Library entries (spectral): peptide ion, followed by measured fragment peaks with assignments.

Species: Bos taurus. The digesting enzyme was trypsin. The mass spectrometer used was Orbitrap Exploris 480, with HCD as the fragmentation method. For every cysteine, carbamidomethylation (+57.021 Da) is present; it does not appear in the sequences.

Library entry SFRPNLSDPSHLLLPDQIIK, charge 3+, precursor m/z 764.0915
110.071 91 imm H
120.081 29 imm F
129.102 35 y1-H2O
130.086 20 y1-NH3
136.076 25
138.055 11
143.118 6
147.077 6
147.113 29 y1
169.134 6
173.129 6 int LS-CO
175.119 6
183.149 6
197.129 8
199.181 8 int LL-CO
200.140 6
201.087 6
201.124 8 int LS
213.087 5 int DP
227.176 6 int LL
228.098 7
230.114 6
242.150 9 int QI
260.197 19 y2
263.139 6
322.151 7 int PSH
341.145 20 int PDQ
391.209 8 b3
408.735 9
454.230 20 int LPDQ
501.302 6
501.342 9 y4
548.318 9 int PSHLL
567.317 9 int PDQII
595.365 11 y10 2+
605.802 33
610.794 20 b11-H2O 2+
619.799 44 b11 2+
661.405 8 int PSHLLL
662.346 9
676.340 42 b12 2+
680.399 9
687.411 13 y12 2+
713.420 51 y6
732.885 39 b13 2+
746.409 7
755.310 7
755.390 5
755.808 8
789.425 38 b14 2+
816.464 19
826.503 25 y7
895.465 12 b16 2+
917.448 100 b8
939.590 39 y8
959.496 11 b17 2+
1002.534 6
1016.536 7
1052.673 20 y9
1083.523 14 b10-H2O
1101.532 40 b10
1182.623 9
1214.622 10
1400.707 7
Estimated confidence: 99%

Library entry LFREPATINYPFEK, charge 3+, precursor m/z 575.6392
110.071 17
117.102 17
120.081 46 imm F
129.102 42 y1-H2O
130.086 16 y1-NH3
136.076 72 imm Y
143.118 8
147.113 31 y1
159.092 8
165.069 10
169.133 9
187.144 25 int TI-CO
199.180 18
200.139 9 int IN-CO
201.123 8
211.108 13
215.139 10 int TI
217.133 14 int PF-CO
218.150 8
227.175 8
228.134 58 int IN
233.164 9 a2
245.128 20 int PF
250.118 13
258.145 17 y2-H2O
263.139 9
275.208 10
276.155 19 y2
322.182 10 b5 2+
327.203 14
343.702 14
355.161 9
357.700 8 b6 2+
374.170 25 int PFE
399.218 8 b7-H2O 2+
423.223 14 y3
441.763 17
461.273 9
520.276 100 y4
546.304 23 b4
657.358 21
662.227 17
677.323 42
683.339 27 y5
686.400 19 a6
698.355 8
714.394 42 b6
771.414 19
777.450 9
780.353 13 y6-NH3
787.447 19 a7
797.383 24 y6
797.434 33 b7-H2O
815.441 58 b7
824.391 40
848.489 11
852.445 16
898.442 9
910.466 14 y7
923.459 62
928.526 9 b8
951.517 8
1034.497 9
1042.569 12 b9
Estimated confidence: 99%